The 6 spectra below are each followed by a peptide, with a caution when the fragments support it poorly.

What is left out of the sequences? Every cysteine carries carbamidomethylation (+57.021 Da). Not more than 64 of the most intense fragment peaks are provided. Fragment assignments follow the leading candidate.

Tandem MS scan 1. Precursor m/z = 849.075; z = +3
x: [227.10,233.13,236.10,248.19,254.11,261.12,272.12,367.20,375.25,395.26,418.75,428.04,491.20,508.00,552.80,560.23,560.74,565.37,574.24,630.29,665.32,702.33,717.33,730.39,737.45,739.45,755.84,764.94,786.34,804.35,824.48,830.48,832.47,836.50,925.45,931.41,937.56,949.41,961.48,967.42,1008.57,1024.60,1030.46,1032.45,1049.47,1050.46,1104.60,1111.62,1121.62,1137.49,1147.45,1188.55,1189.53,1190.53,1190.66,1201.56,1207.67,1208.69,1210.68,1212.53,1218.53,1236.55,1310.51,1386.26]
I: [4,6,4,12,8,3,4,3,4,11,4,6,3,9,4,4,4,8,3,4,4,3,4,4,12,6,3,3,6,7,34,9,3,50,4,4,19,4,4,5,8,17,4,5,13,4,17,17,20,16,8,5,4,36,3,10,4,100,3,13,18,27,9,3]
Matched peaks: y7 (739.45) | y8 (836.50) | y8++ (418.75) | y9 (937.56) | y10 (1008.57) | b10 (1147.45) | b10++ (574.24) | b11 (1310.51) | y11-H2O (1104.60) | y11-H2O++ (552.80) | b10-H3PO4 (1049.47) | b11-H3PO4 (1212.53) | b14-H3PO4++ (755.84)
Plausible peptides:
* LS[+79.9663]PVHSEMADYINATPSTLLGSR[+6.0201] 60%
* LSPVHS[+79.9663]EMADYINATPSTLLGSR[+6.0201] 25%
Same sequence; the site is what is uncertain.
Taxon: Homo sapiens

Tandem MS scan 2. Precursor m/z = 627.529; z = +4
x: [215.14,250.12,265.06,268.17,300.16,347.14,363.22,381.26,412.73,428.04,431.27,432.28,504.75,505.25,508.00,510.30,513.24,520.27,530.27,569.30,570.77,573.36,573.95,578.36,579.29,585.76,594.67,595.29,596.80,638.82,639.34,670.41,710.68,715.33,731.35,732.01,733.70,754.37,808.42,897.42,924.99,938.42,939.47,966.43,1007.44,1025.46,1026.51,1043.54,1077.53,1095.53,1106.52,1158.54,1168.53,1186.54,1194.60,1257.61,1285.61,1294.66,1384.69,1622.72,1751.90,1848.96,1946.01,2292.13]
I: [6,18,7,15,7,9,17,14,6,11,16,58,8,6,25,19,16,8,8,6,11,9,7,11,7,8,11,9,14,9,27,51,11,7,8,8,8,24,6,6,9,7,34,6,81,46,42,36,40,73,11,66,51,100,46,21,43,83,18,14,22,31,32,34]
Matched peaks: y2 (268.17) | y3 (381.26) | y4 (510.30) | y5 (639.34) | y6 (754.37) | b7++ (412.73) | b8 (939.47) | b9 (1026.51) | b10 (1186.54) | b11 (1285.61) | b12 (1384.69) | y8-H3PO4 (938.42) | y9-H3PO4 (1025.46) | y9-H3PO4++ (513.24) | b9-H2O++ (504.75) | b9-NH3++ (505.25) | b10-H2O (1168.53) | a10 (1158.54) | a11 (1257.61)
Plausible peptides:
* R[+6.0201]LPQDHADSCVVSS[+79.9663]DDEELSR[+6.0201] 80%
* R[+6.0201]LPQDHADSCVVS[+79.9663]SDDEELSR[+6.0201] 20%
Same sequence; the site is what is uncertain.
Taxon: Homo sapiens

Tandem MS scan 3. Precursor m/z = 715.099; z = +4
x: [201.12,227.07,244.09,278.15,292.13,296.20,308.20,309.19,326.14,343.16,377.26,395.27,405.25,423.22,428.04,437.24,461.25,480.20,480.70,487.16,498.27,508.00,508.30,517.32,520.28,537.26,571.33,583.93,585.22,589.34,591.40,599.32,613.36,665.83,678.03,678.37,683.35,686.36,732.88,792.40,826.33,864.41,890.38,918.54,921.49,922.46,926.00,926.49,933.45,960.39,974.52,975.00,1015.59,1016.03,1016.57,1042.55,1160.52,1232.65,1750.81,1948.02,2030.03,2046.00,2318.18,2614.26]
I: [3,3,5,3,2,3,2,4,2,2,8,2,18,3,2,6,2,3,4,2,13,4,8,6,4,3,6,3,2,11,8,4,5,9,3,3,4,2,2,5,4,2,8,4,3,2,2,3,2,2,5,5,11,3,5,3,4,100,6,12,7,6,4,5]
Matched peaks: y3 (395.27) | y5 (591.40) | y5++ (296.20) | y8 (918.54) | y9 (1015.59) | y9++ (508.30) | y19 (2046.00) | y24 (2614.26) | b2 (244.09) | b3 (343.16) | y3-H2O (377.26) | y13-H3PO4++ (683.35) | y18-H3PO4++ (926.00) | y19-H3PO4 (1948.02) | y19-H3PO4++ (974.52) | y22-H3PO4 (2318.18) | b2-NH3 (227.07) | b3-NH3 (326.14) | b6-H2O (613.36) | b10-H3PO4++ (498.27) | b12-H3PO4++ (599.32) | y18-H3PO4++ iso1 (926.49)
Plausible peptides:
* QDVVGK[+4.0251]T[+79.9663]PPSTTVGSHS[+79.9663]PPETPVLTR[+6.0201] 65%
* QDVVGK[+4.0251]T[+79.9663]PPSTTVGS[+79.9663]HSPPETPVLTR[+6.0201] 20%
Same sequence; the site is what is uncertain.
Taxon: Homo sapiens

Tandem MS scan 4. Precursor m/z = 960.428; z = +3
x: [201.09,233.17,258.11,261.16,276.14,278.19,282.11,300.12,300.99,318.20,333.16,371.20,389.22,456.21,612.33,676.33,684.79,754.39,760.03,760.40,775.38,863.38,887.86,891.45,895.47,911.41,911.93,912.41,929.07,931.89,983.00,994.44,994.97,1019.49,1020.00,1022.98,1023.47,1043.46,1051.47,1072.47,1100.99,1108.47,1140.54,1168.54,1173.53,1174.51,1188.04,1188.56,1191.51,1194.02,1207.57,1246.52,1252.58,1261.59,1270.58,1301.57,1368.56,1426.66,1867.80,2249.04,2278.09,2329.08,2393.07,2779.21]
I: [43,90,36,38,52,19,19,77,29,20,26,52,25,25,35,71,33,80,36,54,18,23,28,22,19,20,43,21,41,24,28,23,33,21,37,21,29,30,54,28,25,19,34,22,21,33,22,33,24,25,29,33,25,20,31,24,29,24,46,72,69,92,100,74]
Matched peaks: y2 (318.20) | y5 (676.33) | y10 (1368.56) | y10++ (684.79) | y13++ (887.86) | y16++ (1043.46) | b2 (261.16) | b3 (389.22) | y5-CH4SO (612.33) | y9-H3PO4 (1173.53) | y10-H3PO4 (1270.58) | y17-H3PO4++ (1022.98) | y19-H3PO4 (2249.04) | y20-H3PO4++ (1168.54) | y21-H3PO4 (2393.07) | y22-NH3++ (1301.57) | a2 (233.17) | int FQG (333.16)
Plausible peptides:
* IFQGSFGGPTLYENPHYQS[+79.9663]PNM[+15.9949]HR[+6.0201] 98%
Calculated monoisotopic mass: 2878.2630 Da; Taxon: Homo sapiens

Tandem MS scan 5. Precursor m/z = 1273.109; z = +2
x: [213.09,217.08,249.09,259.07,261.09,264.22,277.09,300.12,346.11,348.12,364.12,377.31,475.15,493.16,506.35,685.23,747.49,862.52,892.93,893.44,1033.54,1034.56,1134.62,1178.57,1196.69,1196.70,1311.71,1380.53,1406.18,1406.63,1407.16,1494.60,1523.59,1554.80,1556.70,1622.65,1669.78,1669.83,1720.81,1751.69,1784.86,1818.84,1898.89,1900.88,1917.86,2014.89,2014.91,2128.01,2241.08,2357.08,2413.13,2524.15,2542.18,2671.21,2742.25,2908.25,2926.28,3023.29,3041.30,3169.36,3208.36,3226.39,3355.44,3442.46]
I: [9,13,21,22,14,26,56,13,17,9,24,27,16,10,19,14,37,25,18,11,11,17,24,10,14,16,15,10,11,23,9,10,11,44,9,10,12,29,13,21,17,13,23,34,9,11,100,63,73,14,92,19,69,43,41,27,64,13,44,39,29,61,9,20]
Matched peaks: y20 (2241.08)
Plausible peptides:
* FRRIMDSSQNAYNEDTSALVAR as its M+1 isotope 20%
* TDQGILVTNQDACALASSVSS[+79.9663]PVK[+4.0251] 20%
* TDQGILVTNQDACALASSVS[+79.9663]SPVK[+4.0251] 5%
* TDQGILVTNQDACALAS[+79.9663]SVSSPVK[+4.0251] 5%

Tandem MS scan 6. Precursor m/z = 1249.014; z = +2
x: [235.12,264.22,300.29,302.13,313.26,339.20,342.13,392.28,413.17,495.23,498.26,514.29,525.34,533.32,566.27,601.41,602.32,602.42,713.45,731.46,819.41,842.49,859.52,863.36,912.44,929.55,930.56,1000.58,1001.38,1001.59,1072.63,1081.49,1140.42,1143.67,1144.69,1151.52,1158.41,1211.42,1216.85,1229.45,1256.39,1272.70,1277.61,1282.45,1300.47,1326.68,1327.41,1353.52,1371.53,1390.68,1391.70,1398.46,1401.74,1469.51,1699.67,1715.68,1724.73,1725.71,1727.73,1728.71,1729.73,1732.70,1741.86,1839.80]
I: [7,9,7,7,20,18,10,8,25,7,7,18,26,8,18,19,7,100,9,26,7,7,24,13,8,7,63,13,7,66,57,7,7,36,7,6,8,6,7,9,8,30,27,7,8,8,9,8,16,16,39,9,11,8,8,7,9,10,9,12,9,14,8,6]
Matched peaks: y2 (264.22) | y3 (392.28) | y5 (602.42) | y6 (731.46) | y7 (859.52) | y8 (930.56) | y9 (1001.59) | y10 (1072.63) | y11 (1143.67) | y12 (1272.70) | y13 (1401.74) | b3 (302.13) | y6-H2O (713.45) | y7-NH3 (842.49) | y17-H3PO4 (1839.80) | b4-H2O (413.17) | b11-H3PO4 (1256.39) | b12-H3PO4 (1327.41) | b13-H3PO4 (1398.46) | b14-H3PO4 (1469.51) | int PLQ (339.20)
Plausible peptides:
* SDVEES[+79.9663]DS[+79.9663]SEEAAAAQEPLQLK[+4.0251] 40%
* SDVEESDS[+79.9663]S[+79.9663]EEAAAAQEPLQLK[+4.0251] 25%
* SDVEES[+79.9663]DSS[+79.9663]EEAAAAQEPLQLK[+4.0251] 25%
Same sequence; the site is what is uncertain.
Taxon: Homo sapiens

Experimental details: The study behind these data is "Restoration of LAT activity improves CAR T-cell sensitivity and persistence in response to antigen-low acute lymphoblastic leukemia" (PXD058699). Derived from Homo sapiens. The proteins underwent trypsin digestion. Measurements were performed with Q Exactive HF-X as the instrument. Where isotope peaks gave a fragment's charge, it was converted to its singly charged m/z.